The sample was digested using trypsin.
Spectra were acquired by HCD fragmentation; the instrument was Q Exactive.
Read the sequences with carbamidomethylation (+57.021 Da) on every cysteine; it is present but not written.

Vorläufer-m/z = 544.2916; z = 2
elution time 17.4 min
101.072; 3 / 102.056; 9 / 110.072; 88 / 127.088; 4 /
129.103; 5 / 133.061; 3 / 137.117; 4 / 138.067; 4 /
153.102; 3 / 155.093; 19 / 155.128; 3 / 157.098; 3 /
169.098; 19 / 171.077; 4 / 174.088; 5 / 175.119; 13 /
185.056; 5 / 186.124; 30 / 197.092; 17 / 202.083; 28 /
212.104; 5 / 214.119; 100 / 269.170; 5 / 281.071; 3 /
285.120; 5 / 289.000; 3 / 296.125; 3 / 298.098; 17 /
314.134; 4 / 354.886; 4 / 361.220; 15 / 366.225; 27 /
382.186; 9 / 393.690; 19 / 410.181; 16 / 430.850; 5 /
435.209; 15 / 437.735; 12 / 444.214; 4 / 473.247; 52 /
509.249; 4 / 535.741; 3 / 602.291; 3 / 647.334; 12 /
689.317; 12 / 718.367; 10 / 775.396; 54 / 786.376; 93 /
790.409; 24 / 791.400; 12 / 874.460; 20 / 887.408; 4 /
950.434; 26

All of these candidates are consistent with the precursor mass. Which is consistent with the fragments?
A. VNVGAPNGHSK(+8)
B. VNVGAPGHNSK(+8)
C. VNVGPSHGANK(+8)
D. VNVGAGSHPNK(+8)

Answer: D, VNVGAGSHPNK(+8). Match counts for b and y ions: 7 for A, 7 for B, 7 for C and 9 for D.

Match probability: 0.99
Assignments: 110.072 -> immonium H | 129.103 -> internal VG-CO | 137.117 -> y(1)-H2O | 155.128 -> y(1) | 157.098 -> internal VG | 186.124 -> a(2) | 197.092 -> b(2)-NH3 | 212.104 -> internal PN | 214.119 -> b(2) | 269.170 -> y(2) | 366.225 -> y(3) | 437.735 -> y(9) 2+ | 647.334 -> y(6) | 718.367 -> y(7) | 775.396 -> y(8) | 874.460 -> y(9)